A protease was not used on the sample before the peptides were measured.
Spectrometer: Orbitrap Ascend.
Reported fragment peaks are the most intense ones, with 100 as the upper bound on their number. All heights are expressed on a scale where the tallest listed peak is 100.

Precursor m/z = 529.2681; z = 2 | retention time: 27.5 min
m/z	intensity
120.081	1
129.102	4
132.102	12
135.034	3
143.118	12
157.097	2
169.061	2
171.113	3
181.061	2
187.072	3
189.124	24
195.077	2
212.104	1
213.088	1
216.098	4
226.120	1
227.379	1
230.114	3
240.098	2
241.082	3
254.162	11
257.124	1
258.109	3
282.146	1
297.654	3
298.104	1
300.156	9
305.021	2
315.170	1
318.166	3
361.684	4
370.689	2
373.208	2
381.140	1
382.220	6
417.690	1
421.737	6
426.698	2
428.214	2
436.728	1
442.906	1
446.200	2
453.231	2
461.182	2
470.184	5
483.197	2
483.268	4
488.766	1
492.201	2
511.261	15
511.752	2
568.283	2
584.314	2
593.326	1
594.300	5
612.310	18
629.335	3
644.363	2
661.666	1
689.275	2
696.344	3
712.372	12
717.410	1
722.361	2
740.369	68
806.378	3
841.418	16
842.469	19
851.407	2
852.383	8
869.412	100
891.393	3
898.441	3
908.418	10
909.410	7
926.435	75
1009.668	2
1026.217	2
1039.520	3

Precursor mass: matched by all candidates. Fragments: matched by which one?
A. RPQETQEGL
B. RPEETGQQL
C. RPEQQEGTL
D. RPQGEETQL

Which one? A, RPQETQEGL. Matched b and y ions per candidate: 11 for A, 3 for B, 4 for C and 5 for D.

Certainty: 0.99
Ion assignments: 132.102 y1 | 169.061 EG-H2O internal | 171.113 y2-H2O | 187.072 EG internal | 189.124 y2 | 212.104 TQ-H2O internal | 226.120 PQ internal | 230.114 TQ internal | 240.098 QE-H2O internal | 254.162 b2 | 258.109 QE internal | 297.654 b5-H2O++ | 300.156 y3-H2O | 318.166 y3 | 361.684 b6-H2O++ | 370.689 b6++ | 382.220 b3 | 426.698 b7-NH3++ | 428.214 y4-H2O | 483.268 a4 | 511.261 b4 | 584.314 a5 | 594.300 b5-H2O | 612.310 b5 | 712.372 a6 | 722.361 b6-H2O | 740.369 b6 | 841.418 a7 | 851.407 b7-H2O | 852.383 b7-NH3 | 869.412 b7 | 898.441 a8 | 908.418 b8-H2O | 909.410 b8-NH3 | 926.435 b8